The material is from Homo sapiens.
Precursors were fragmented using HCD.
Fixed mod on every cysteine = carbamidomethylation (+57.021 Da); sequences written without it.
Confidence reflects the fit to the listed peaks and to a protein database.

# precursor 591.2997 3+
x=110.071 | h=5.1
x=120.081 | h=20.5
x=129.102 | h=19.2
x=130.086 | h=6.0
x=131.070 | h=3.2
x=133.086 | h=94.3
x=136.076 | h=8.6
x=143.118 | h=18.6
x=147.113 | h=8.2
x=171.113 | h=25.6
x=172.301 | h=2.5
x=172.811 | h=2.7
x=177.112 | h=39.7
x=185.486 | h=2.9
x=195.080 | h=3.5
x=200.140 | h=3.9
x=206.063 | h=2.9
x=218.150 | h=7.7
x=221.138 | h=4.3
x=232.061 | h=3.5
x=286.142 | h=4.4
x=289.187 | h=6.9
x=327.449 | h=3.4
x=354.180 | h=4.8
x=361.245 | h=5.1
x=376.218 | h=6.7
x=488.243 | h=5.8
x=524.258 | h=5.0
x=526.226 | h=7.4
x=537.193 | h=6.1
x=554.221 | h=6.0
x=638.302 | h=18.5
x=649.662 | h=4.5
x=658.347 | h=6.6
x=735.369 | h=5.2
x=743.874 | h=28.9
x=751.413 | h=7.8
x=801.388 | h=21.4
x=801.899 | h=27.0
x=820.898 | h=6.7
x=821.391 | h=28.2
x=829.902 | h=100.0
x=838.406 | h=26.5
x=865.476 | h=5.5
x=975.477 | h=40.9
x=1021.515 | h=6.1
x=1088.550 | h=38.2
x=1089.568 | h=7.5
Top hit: IGDGNNILHSIMMSAAK, probability 0.99
Modified residues: none | Calculated mass: 1770.8757 Da | Precursor error: +0.9 ppm | Intensity explained: 62% | Cleavages seen: 13 of 16 | From protein: Ornithine transcarbamylase, mitochondrial (OTC, P00480) | Location: 194-210 | Stretches of unproven order: G4-N5, N6-I7
Peak labels:
x=110.071 | h=5.1 | id=imm. H
x=120.081 | h=20.5 | id=?
x=129.102 | h=19.2 | id=y(1)-H2O
x=130.086 | h=6.0 | id=y(1)-NH3
x=131.070 | h=3.2 | id=?
x=133.086 | h=94.3 | id=?
x=136.076 | h=8.6 | id=?
x=143.118 | h=18.6 | id=a(2)
x=147.113 | h=8.2 | id=y(1)
x=171.113 | h=25.6 | id=b(2)
x=172.301 | h=2.5 | id=?
x=172.811 | h=2.7 | id=?
x=177.112 | h=39.7 | id=?
x=185.486 | h=2.9 | id=?
x=195.080 | h=3.5 | id=?
x=200.140 | h=3.9 | id=y(2)-H2O
x=206.063 | h=2.9 | id=?
x=218.150 | h=7.7 | id=y(2)
x=221.138 | h=4.3 | id=?
x=232.061 | h=3.5 | id=?
x=286.142 | h=4.4 | id=b(3)
x=289.187 | h=6.9 | id=y(3)
x=327.449 | h=3.4 | id=?
x=354.180 | h=4.8 | id=?
x=361.245 | h=5.1 | id=?
x=376.218 | h=6.7 | id=y(4)
x=488.243 | h=5.8 | id=y(9)²⁺
x=524.258 | h=5.0 | id=?
x=526.226 | h=7.4 | id=?
x=537.193 | h=6.1 | id=?
x=554.221 | h=6.0 | id=b(6)-NH3
x=638.302 | h=18.5 | id=y(6)
x=649.662 | h=4.5 | id=?
x=658.347 | h=6.6 | id=y(12)²⁺
x=735.369 | h=5.2 | id=y(14)-NH3²⁺
x=743.874 | h=28.9 | id=y(14)²⁺
x=751.413 | h=7.8 | id=?
x=801.388 | h=21.4 | id=y(15)²⁺
x=801.899 | h=27.0 | id=?
x=820.898 | h=6.7 | id=y(16)-H2O²⁺
x=821.391 | h=28.2 | id=y(8)-NH3
x=829.902 | h=100.0 | id=y(16)²⁺
x=838.406 | h=26.5 | id=y(8)
x=865.476 | h=5.5 | id=?
x=975.477 | h=40.9 | id=y(9)
x=1021.515 | h=6.1 | id=b(10)
x=1088.550 | h=38.2 | id=y(10)
x=1089.568 | h=7.5 | id=?